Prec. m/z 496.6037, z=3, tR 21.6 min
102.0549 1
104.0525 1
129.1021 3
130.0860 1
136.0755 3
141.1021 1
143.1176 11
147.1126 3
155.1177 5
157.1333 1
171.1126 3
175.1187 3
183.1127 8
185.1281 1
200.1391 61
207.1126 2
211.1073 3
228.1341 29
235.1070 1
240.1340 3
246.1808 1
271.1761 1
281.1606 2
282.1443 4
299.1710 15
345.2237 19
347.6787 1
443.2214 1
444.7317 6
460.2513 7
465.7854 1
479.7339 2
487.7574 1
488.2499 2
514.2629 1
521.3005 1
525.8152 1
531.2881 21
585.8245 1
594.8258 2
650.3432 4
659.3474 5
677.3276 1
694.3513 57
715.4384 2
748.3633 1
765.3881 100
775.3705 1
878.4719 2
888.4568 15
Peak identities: y(1) = 147.1126 | y(2) = 246.1808 | y(6) = 715.4384 | y(8)++ = 465.7854 | y(10)++ = 594.8258 | y(11)++ = 659.3474 | b(2) = 171.1126 | y(1)-H2O = 129.1021 | y(1)-NH3 = 130.0860 | y(9)-H2O++ = 521.3005 | y(10)-H2O++ = 585.8245 | y(11)-H2O++ = 650.3432 | b(3)-H2O = 282.1443 | a(2) = 143.1176 | E immonium = 102.0549
Candidate sequences:
1. GLEEESKQLEVVK (90%)
Mods: none
Theoretical neutral mass: 1486.7879 Da
Error: +0.9 ppm
Explained intensity: 10%
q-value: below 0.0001
Protein's organism: Akkermansia muciniphila
Order not shown by the fragments: G1-L2, S6-K7, Q8-V11
Likely interfering peptide: NLAYADGLR (2+, m/z 496.76): y(1) = 175.1187 | b(2) = 228.1341 | b(3) = 299.1710 | y(3) = 345.2237 | y(4) = 460.2513 | y(5) = 531.2881 | y(6) = 694.3513 | y(7) = 765.3881 | y(8) = 878.4719

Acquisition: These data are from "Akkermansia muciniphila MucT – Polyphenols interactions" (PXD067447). Taxon: Akkermansia muciniphila ATCC BAA-835. Recorded for this sample: strain: MucT (ATCC BAA-835); material: cells; medium: basal medium; treatment: vehicle control; time: 21 h. Proteolysis was carried out with trypsin. Precursors were fragmented using HCD; instrument: Orbitrap Exploris 480.